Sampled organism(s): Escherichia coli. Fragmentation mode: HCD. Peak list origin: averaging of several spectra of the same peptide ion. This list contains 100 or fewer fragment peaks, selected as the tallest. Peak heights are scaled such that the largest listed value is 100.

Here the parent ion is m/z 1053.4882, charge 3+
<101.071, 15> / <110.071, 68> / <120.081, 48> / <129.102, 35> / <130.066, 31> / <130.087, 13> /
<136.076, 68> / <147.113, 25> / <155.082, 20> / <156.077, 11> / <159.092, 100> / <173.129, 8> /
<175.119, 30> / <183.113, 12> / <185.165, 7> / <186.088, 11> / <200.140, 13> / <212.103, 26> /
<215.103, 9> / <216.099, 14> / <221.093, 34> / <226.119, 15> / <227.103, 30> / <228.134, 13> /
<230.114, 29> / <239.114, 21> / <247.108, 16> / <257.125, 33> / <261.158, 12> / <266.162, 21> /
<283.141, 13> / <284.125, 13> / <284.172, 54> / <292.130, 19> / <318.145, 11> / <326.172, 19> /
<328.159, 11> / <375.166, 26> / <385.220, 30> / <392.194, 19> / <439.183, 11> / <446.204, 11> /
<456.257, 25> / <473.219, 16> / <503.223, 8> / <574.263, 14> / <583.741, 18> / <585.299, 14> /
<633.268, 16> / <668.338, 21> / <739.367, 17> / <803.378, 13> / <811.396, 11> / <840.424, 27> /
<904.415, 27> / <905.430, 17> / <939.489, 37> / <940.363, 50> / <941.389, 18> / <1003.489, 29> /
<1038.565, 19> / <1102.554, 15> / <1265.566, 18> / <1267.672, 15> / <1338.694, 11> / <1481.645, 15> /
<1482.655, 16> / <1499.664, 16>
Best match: YGAGAATNPDPEVFSWAATQVVTAM(+15.99)EATHK plus a sodium ion in place of a proton (+21.982 Da), site not determined
Confidence in the match: fairly high, 90%
From protein: Xylose isomerase (xylA, P00944)
Fragment ions: 159.09: immonium W | 136.08: immonium Y | 110.07: immonium H | 284.17: y2 | 120.08: immonium F | 939.49: y9-CH4SO | 129.10: y1-H2O | 221.09: b2 | 257.13: int GAGA | 385.22: y3 | 227.10: int PE | 1003.49: y9 | 230.11: int TQ | 904.42: y8 | 840.42: y8-CH4SO | 212.10: int NP | 456.26: y4 | 147.11: y1 | 266.16: y2-H2O | 668.34: y6-CH4SO | 239.11: int TH | 326.17: int PEV | 1038.57: y10-CH4SO | 292.13: b3 | 739.37: y7-CH4SO | 905.43: y8 isotope | 473.22: b6-H2O | 1482.66: b15-H2O isotope | 1499.66: b15 | 1102.55: y10 | 1267.67: y12-CH4SO | 101.07: immonium Q | 1481.65: b15-H2O | 585.30: y5 | 216.10: int TN | 574.26: b7-H2O | 130.09: y1-NH3 | 200.14: int QV-CO | 228.13: int QV | 803.38: b9 | 186.09: int GAG | 1338.69: y13-CH4SO